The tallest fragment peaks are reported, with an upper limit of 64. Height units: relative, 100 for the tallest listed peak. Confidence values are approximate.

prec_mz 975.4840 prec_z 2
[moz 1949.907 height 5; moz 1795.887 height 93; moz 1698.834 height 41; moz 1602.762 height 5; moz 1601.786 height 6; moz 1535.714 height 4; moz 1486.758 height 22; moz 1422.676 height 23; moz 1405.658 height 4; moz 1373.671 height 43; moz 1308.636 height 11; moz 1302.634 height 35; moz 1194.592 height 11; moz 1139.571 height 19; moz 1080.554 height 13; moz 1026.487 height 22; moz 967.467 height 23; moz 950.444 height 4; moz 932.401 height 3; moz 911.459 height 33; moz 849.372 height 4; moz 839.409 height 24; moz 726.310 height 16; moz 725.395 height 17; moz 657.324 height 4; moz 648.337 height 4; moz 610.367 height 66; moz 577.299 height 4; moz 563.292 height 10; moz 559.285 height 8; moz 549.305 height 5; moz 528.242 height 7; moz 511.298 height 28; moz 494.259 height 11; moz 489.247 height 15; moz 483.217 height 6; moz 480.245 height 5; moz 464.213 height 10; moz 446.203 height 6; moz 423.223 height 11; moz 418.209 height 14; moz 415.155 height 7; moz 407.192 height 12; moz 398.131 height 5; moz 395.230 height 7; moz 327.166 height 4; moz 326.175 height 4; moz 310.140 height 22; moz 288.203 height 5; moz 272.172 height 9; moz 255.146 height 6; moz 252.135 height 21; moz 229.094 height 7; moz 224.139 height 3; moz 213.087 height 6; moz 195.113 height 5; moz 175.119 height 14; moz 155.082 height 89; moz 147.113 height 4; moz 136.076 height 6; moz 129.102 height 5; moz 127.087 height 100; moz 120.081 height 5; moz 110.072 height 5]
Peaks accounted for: 127.087 [a2] | 136.076 [imm Y] | 155.082 [b2] | 175.119 [y1] | 195.113 [internal PP] | 213.087 [internal PD] | 224.139 [a3] | 252.135 [b3] | 255.146 [y2-NH3] | 272.172 [y2] | 310.140 [internal PPD] | 407.192 [internal PPPD] | 423.223 [internal PPDI] | 446.203 [b5-H2O] | 464.213 [b5] | 494.259 [internal PPDIA] | 511.298 [y5] | 549.305 [a6] | 559.285 [b6-H2O] | 577.299 [b6] | 610.367 [y6] | 648.337 [b7] | 657.324 [internal PPDIAY] | 725.395 [y7] | 911.459 [y9] | 1026.487 [y10] | 1139.571 [y11] | 1302.634 [y12] | 1373.671 [y13] | 1486.758 [y14] | 1601.786 [y15] | 1698.834 [y16] | 1795.887 [y17]
Matches:
1. GPPPDIAYIDADDVPAAPR [99%]
PTMs: none
Molecular formula: C87H132N22O29
Theoretical neutral mass: 1948.9531 Da
Matched intensity: 75%
Bonds covered: 14 of 18
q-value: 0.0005
Protein: Calcium-transporting ATPase (SFRICE_007109, A0A2H1W8X0)
Protein positions: 1157-1175
Residues the ladder does not order: G1-P2, A11-D12, P15-A17

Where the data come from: Organisms in this study: Spodoptera frugiperda and Trichoplusia ni. Conditions of this sample: strain: Sf21; material: cells; extract: tryptic peptides, high pH reversed-phase prefractionated; method: MaxQuant Andromeda peak list, HCD FTMS. Proteins were digested with trypsin. Multiply charged fragments may be listed at their singly charged m/z, since the data were charge-deconvoluted.